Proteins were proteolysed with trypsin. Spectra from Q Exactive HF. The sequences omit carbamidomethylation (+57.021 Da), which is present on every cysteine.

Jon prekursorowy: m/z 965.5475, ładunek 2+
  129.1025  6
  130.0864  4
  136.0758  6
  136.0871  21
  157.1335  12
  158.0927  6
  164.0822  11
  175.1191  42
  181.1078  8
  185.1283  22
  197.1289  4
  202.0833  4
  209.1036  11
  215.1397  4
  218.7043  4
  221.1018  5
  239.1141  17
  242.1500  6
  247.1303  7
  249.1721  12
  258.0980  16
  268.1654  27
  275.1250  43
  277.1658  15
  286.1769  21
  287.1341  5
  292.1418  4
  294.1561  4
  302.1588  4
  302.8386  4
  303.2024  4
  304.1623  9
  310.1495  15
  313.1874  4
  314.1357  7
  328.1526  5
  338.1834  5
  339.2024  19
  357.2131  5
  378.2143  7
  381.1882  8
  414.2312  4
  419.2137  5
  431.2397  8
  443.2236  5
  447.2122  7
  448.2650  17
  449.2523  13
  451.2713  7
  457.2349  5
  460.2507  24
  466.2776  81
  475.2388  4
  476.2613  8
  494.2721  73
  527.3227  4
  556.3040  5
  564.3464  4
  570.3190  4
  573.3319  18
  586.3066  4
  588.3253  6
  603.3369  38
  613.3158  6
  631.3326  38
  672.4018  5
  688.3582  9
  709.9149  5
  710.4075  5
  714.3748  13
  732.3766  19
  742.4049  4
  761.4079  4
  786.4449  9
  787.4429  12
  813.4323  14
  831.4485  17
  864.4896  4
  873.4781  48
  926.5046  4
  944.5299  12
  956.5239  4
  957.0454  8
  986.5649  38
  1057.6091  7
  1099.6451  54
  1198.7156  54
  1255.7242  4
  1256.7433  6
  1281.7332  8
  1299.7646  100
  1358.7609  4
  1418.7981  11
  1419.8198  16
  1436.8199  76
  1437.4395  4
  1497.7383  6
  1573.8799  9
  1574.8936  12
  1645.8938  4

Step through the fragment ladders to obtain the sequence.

Charge 2+ and m/z 965.5475 put the neutral mass of the precursor at 1929.080 Da.

y-ion series, C-terminus onward, starting at 19.018 (water plus a proton):
y1 175.1191: +156.1013 = R
y2 304.1623: +129.0432 = E
y 460.2507: +156.0884 = a gap that could be R, or G + V
y 573.3319: +113.0812 = L/I
y 672.4018: +99.0699 = V
y 786.4449: +114.0431 = N
y 873.4781: +87.0332 = S
y 986.5649: +113.0868 = L/I
y 1099.6451: +113.0802 = L/I
y 1198.7156: +99.0705 = V
y 1299.7646: +101.0490 = T
y 1436.8199: +137.0553 = H
y 1573.8799: +137.0600 = H
MH+ minus the last y ion: 356.21 = residues not identified by this step

b ladder (N-terminus first), start = proton (1.007):
b2 185.1283: +184.1210 = a gap that could be A + L/I
b3 286.1769: +101.0486 = T
b4 357.2131: +71.0362 = A
b5 494.2721: +137.0590 = H
b6 631.3326: +137.0605 = H
b7 732.3766: +101.0440 = T
b8 831.4485: +99.0719 = V
b9 944.5299: +113.0814 = L/I
b10 1057.6091: +113.0792 = L/I

Combined: {184.1210}TAHHTVLLSNVL{156.0884}ER. These steps give only the mass of each gap. Mass does not tell L from I, so L stands for either.

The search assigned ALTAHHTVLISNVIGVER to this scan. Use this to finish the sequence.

AL weighs 184.121, for the gap of 184.1210.
GV weighs 156.090, for the gap of 156.0884.
Total: 1929.080 Da calculated, 1929.080 Da from the precursor.

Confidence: 99%
Labelled peaks:
- 1299.7646: y12
- 466.2776: a5
- 1436.8199: y13
- 494.2721: b5
- 1198.7156: y11
- 1099.6451: y10
- 873.4781: y8
- 275.1250: int HH
- 175.1191: y1
- 603.3369: a6
- 631.3326: b6
- 986.5649: y9
- 268.1654: b3-H2O
- 460.2507: y4
- 185.1283: b2
- 286.1769: b3
- 732.3766: b7
- 339.2024: b4-H2O
- 573.3319: y5
- 831.4485: b8
- 239.1141: int HT
- 310.1495: int TAH
- 813.4323: b8-H2O
- 714.3748: b7-H2O
- 157.1335: a2
- 944.5299: b9
- 1574.8936: y14 isotope
- 787.4429: y14^2
- 1418.7981: y13-H2O
- 209.1036: int AH
- 786.4449: y7
- 1573.8799: y14
- 304.1623: y2
- 476.2613: b5-H2O
- 181.1078: int AH-CO
- 1057.6091: b10
- 447.2122: int TAHH
- 247.1303: int HH-CO
- 613.3158: b6-H2O
- 158.0927: y1-NH3
- 672.4018: y6
- 338.1834: int HTV
- 357.2131: b4
- 443.2236: y4-NH3
- 710.4075: y13-NH3^2
- 556.3040: y5-NH3
- 221.1018: int HT-H2O
- 709.9149: y13-H2O^2
- 287.1341: y2-NH3
- 215.1397: int LT
- 864.4896: y16-H2O^2
- 414.2312: int ISNV
- 197.1289: int LT-H2O
- 292.1418: int TAH-H2O
- 202.0833: int SN
- 475.2388: int HHTV